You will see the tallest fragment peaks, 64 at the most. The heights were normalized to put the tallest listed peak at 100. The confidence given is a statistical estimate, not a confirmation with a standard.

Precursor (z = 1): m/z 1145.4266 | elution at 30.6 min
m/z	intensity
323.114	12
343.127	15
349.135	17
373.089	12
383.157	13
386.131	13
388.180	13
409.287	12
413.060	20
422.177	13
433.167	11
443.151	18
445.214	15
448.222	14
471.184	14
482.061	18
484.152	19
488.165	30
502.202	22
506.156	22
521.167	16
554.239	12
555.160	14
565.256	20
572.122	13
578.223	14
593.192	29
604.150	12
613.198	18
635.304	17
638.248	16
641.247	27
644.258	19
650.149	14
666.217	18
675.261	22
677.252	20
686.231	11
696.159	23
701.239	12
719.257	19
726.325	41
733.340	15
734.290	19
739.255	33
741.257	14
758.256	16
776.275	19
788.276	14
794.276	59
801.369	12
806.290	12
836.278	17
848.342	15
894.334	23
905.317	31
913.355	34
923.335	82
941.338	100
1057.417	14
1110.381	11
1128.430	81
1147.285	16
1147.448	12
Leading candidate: SESSDSGSGFW
ID confidence: high, 90%
Alternatives: none
Chemical formula: C48H64N12O21; Theoretical neutral mass: 1144.4309 Da; Precursor mass error: -10.1 ppm; Explained intensity: 34%; Backbone bonds with an ion: 4 of 10; Source protein: Interferon alpha-inducible protein 6 (IFI6, P09912); Protein positions: 29-39; Organism: Homo sapiens; Neutral mass: 1144.419 Da; Order not fixed by the main ion series: S1-D5, G7-G9
Matched peaks: 488.165 b(5)-18; 506.156 b(5); 593.192 b(6); 719.257 b(8)-18; 776.275 b(9)-18; 794.276 b(9); 913.355 a(10); 923.335 b(10)-18; 941.338 b(10); 1128.430 precursor-17

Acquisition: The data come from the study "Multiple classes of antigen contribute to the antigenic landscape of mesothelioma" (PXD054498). Taxonomy: Homo sapiens. Conditions of this sample: material: pleural effusion cells; clinical group: epithelioid malignant pleural mesothelioma; extract: HLA class I peptides (W6/32 immunoprecipitation). Digestion: none; peptides measured without protease treatment. What were the spectra measured on? Bruker Daltonics timsTOF series.